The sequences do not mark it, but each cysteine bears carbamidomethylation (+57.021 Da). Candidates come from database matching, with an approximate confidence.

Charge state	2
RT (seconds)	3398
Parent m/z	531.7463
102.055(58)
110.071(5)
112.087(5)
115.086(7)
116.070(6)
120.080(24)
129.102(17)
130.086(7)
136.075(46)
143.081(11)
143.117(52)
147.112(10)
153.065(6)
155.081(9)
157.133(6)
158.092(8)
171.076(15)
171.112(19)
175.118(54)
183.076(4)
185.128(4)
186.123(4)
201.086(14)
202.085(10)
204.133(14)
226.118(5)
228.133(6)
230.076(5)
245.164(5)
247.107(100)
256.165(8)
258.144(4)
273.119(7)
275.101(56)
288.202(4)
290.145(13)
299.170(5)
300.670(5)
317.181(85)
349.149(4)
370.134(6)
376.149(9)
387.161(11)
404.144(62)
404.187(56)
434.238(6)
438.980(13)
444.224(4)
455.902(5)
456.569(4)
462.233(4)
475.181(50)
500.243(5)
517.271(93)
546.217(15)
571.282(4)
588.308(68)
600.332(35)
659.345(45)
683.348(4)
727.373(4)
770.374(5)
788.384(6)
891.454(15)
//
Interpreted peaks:
- E immonium, 102.055
- R-17 immonium, 112.087
- int AA-28, 115.086
- Y immonium, 136.075
- int AA, 143.081
- int AL-28, 157.133
- y1-17, 158.092
- y1, 175.118
- int EA-18, 183.076
- int AL, 185.128
- int EA, 201.086
- int LN, 228.133
- int ND, 230.076
- a2, 247.107
- int AAL, 256.165
- y2-17, 273.119
- b2, 275.101
- y2, 290.145
- int ALN, 299.170
- a3, 376.149
- y3-17, 387.161
- b3, 404.144
- y3, 404.187
- b4, 475.181
- y4-17, 500.243
- y4, 517.271
- b5, 546.217
- y5-17, 571.282
- y5, 588.308
- y6, 659.345
- y7-18, 770.374
- y7, 788.384
Top hit: [Gln->pyro-Glu]-QYEAALNDR
Est. probability: 99%
Mass error: +0.2 ppm | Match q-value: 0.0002 | Protein match: BMA-IFB-1, isoform b (bma-ifb-1, A0A0J9XVJ6) | Protein positions: 381-389 | Observed mass: 1061.478 Da

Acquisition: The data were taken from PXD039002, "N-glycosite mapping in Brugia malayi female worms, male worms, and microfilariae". This sample is of Brugia malayi origin. Cleaved with trypsin. Mass spectrometer Q Exactive, fragmentation HCD.